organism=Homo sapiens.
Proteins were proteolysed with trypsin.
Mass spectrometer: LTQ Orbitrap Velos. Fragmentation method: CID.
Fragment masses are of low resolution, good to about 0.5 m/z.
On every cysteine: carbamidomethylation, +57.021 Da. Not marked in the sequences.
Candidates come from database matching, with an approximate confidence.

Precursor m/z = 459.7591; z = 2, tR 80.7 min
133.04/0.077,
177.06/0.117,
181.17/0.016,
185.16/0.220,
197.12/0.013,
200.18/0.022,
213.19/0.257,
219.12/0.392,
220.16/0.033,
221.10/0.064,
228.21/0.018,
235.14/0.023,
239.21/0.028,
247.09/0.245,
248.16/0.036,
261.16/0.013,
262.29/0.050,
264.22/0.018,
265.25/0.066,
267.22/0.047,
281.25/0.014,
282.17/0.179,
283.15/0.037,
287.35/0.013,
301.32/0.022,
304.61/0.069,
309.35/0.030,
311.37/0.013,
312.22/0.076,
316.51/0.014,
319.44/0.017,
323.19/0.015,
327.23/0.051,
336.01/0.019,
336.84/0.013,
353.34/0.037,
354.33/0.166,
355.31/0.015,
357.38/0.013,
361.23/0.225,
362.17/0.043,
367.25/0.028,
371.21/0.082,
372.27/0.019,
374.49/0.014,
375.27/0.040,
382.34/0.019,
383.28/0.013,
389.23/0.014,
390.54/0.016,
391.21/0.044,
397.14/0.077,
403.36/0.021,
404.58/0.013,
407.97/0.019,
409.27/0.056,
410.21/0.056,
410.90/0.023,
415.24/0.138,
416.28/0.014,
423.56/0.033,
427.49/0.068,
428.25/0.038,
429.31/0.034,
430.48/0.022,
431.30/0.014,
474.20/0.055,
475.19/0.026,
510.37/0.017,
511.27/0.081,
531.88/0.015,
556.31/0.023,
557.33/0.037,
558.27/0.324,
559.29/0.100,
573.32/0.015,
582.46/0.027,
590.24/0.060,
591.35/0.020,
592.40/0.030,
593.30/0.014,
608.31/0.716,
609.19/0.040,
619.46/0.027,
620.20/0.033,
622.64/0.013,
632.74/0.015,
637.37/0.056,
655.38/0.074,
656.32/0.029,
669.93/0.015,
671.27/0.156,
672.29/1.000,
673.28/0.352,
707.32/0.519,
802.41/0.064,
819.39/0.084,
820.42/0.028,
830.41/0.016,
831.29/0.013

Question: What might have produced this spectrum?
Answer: VFNLYPR(+10) [firm, 99%]

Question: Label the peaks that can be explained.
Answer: y5 (672.29) | a2 (219.12) | y5 M+1 (673.28) | y4 (558.27) | b2 (247.09) | b3 (361.23) | y1 (185.16) | y2 (282.17) | y4 M+1 (559.29) | y6 (819.39) | y5-NH3 (655.38) | y6-NH3 (802.41) | b5 (637.37) | b4 (474.20) | b3 M+1 (362.17) | b5-NH3 (620.20) | y5-NH3 M+1 (656.32) | y6 M+1 (820.42)

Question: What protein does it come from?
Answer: Dihydropyrimidinase-related protein 2 (DPYSL2, Q16555), residues 391 to 397.

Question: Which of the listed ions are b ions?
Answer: b2, b3, b4 and b5.